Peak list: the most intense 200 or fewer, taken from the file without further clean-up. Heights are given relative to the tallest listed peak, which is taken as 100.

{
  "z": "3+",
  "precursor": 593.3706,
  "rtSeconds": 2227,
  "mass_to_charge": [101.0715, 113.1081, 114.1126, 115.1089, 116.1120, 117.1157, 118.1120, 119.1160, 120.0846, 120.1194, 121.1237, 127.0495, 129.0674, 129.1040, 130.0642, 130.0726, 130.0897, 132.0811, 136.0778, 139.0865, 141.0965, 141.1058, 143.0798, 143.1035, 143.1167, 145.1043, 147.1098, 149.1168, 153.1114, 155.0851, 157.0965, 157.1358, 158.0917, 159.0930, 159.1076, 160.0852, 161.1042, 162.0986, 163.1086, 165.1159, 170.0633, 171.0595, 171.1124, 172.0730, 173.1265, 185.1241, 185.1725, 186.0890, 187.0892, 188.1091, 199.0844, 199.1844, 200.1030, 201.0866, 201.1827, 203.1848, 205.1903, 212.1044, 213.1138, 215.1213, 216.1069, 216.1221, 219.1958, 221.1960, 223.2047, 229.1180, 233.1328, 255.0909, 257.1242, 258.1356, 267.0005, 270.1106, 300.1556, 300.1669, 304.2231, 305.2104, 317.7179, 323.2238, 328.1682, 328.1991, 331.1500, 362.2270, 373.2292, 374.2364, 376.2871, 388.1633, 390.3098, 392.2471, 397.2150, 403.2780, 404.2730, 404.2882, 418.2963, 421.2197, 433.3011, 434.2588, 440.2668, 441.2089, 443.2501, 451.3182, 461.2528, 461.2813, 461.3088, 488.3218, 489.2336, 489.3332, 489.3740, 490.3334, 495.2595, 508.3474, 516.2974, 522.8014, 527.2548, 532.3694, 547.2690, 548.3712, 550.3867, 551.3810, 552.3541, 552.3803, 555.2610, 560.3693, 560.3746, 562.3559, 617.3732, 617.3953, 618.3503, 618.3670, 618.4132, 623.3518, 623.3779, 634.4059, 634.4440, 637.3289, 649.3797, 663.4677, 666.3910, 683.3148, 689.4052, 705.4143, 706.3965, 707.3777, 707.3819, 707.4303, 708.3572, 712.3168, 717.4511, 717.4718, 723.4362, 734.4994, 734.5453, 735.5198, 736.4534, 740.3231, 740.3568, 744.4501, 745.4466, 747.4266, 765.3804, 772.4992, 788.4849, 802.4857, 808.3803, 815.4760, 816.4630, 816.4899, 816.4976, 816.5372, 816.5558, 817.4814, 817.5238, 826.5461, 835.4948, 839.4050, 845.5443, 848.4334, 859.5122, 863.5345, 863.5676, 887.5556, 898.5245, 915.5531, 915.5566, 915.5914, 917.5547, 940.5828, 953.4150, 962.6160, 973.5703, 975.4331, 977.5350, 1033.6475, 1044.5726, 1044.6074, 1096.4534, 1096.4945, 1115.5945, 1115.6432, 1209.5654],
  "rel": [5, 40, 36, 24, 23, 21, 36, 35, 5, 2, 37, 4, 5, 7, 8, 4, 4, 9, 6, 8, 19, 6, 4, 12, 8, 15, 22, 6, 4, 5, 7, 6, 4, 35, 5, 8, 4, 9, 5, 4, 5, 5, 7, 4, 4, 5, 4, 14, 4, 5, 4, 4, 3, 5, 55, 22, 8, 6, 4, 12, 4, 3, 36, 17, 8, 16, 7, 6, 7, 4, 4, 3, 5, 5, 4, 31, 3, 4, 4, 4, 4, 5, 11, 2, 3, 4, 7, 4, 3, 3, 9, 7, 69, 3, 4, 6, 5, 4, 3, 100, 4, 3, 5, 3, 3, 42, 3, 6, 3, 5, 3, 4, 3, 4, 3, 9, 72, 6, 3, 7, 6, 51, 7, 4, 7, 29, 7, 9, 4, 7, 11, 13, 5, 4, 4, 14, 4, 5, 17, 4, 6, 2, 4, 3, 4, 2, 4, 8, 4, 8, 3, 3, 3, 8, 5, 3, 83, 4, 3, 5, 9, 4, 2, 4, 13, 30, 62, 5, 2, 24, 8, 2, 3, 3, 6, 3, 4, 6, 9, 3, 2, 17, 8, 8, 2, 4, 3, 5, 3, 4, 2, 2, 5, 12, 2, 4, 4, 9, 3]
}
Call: [iTRAQ8plex]-IAAGQAVEAIVK[iTRAQ8plex] - 0.99
Modified residues: an iTRAQ 8-plex tag on the N-terminus and an iTRAQ 8-plex tag on K12
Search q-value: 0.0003
From protein: B-TFIID TATA-box binding protein associated factor 1 (Btaf1, E9QAE3)
Protein positions: 60-71
Organism: Mus musculus
Neutral mass: 1777.090 Da
Order not fixed by the main ion series: none
Peak identities: [(451.3182, "y1"), (550.3867, "y2"), (663.4677, "y3"), (734.4994, "y4"), (863.5345, "y5"), (962.6160, "y6"), (1033.6475, "y7"), (418.2963, "b1"), (489.3332, "b2"), (560.3693, "b3"), (617.3953, "b4"), (745.4466, "b5"), (816.4899, "b6"), (915.5566, "b7"), (1044.6074, "b8"), (1115.6432, "b9"), (717.4718, "y4-NH3"), (845.5443, "y5-H2O"), (898.5245, "b7-NH3"), (532.3694, "a3"), (717.4511, "a5"), (887.5556, "a7"), (200.1030, "internal-AAG"), (257.1242, "internal-AGQ"), (300.1556, "internal-AVE"), (101.0715, "imm Q"), (305.2104, "cleaved tag"), (113.1081, "reporter ion"), (114.1126, "reporter ion"), (115.1089, "reporter ion"), (116.1120, "reporter ion"), (117.1157, "reporter ion"), (118.1120, "reporter ion"), (119.1160, "reporter ion"), (120.1194, "reporter ion"), (490.3334, "b2 M+1")]

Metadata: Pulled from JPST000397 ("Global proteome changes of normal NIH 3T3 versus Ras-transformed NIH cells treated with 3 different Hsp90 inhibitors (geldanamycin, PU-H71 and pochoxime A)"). This sample is of Mus musculus origin. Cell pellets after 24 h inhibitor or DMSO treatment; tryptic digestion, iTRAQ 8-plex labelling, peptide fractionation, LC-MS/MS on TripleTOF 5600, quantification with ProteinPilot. Protease for the digest: trypsin. Recorded on TripleTOF 5600.